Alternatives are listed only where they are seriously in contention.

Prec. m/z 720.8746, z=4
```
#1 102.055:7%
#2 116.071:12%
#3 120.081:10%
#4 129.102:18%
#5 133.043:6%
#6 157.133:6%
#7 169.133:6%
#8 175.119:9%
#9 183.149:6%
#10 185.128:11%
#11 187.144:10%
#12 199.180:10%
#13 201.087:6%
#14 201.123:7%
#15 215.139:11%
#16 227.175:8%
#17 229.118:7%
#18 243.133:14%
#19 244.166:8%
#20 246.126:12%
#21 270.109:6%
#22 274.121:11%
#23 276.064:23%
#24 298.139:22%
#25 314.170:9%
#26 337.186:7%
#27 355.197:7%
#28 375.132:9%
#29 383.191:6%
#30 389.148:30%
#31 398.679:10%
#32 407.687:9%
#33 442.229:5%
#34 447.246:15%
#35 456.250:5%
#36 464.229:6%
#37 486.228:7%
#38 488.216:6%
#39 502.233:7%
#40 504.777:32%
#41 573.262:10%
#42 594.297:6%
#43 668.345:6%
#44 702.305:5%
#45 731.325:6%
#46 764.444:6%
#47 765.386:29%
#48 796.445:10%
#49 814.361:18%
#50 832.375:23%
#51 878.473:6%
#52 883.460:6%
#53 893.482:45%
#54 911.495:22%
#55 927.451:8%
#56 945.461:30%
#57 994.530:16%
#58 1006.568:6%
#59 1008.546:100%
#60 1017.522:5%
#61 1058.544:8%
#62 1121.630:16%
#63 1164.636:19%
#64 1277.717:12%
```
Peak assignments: imm E (102.055), y(1) (116.071), imm C(cam) (133.043), AL-CO internal (157.133), AL internal (185.128), TL-CO internal (187.144), LL-CO internal (199.180), EA internal (201.087), LD-CO internal (201.123), TL internal (215.139), LL internal (227.175), LD internal (229.118), LE internal (243.133), y(2) (244.166), C[+57.0215]I-CO internal (246.126), C[+57.0215]I internal (274.121), DC[+57.0215] internal (276.064), LEA internal (314.170), LDC[+57.0215] internal (389.148), b(9)-H2O²⁺ (407.687), y(4)-H2O (442.229), y(8)-H2O²⁺ (447.246), y(8)²⁺ (456.250), b(10)-H2O²⁺ (464.229), b(5) (486.228), LDC[+57.0215]I internal (502.233), y(9)²⁺ (504.777), b(6) (573.262), b(12)²⁺ (594.297), b(8) (731.325), b(9)-H2O (814.361), b(9) (832.375), y(8)-H2O (893.482), y(8) (911.495), b(10)-H2O (927.451), b(10) (945.461), y(9) (1008.546), b(11) (1058.544), y(10) (1121.630)
Best match: KDGNASGTTLLEALDC[+57.0215]ILPPTRPTDKP, probability 0.90
Molecular formula: C123H206N34O43S | Precursor mass error: -0.2 ppm | Share of listed intensity explained: 70% | Bonds covered: 12 of 26 | Observed mass: 2879.469 Da

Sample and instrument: Sample from Homo sapiens. Recorded for this sample: material: breast tumour tissue (FFPE) spiked with super-SILAC mix. Ions fragmented via HCD.